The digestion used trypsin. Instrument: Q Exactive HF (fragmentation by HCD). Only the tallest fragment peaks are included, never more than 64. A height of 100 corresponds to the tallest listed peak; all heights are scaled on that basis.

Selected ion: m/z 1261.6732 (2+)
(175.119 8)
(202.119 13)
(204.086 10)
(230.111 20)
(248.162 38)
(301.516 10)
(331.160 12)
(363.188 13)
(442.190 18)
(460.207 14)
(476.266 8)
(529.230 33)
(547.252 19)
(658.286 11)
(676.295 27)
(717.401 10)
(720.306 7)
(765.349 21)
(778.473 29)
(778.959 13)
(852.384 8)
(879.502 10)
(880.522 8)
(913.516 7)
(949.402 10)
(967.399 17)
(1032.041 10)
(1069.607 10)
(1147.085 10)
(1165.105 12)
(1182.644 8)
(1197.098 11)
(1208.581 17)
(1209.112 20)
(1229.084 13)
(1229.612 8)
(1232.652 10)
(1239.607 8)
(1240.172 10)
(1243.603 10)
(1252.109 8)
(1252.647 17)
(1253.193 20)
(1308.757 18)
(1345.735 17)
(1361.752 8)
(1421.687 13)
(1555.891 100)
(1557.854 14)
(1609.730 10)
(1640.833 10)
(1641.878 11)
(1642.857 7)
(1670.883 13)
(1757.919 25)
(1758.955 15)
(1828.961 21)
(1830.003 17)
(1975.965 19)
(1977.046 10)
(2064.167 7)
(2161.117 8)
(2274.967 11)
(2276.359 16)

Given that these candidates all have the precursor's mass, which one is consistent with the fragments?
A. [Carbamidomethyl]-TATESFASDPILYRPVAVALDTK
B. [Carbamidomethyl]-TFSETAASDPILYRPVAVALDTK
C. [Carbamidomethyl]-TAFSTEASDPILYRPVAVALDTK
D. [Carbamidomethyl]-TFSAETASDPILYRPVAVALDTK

Answer: A
Matched b and y ions by option: 15 for A, 11 for B, 13 for C and 11 for D.

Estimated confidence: 0.90
Ion assignments: 248.162 = y(2); 363.188 = y(3); 476.266 = y(4); 717.401 = y(7); 1555.891 = y(14); 778.473 = y(14)++; 879.502 = y(16)++; 1147.085 = y(21)++; 1182.644 = y(22)++; 230.111 = b(2); 331.160 = b(3); 460.207 = b(4); 765.349 = b(7); 852.384 = b(8); 967.399 = b(9); 442.190 = b(4)-H2O; 529.230 = b(5)-H2O; 676.295 = b(6)-H2O; 949.402 = b(9)-H2O; 202.119 = a(2); 1252.647 = precursor-H2O++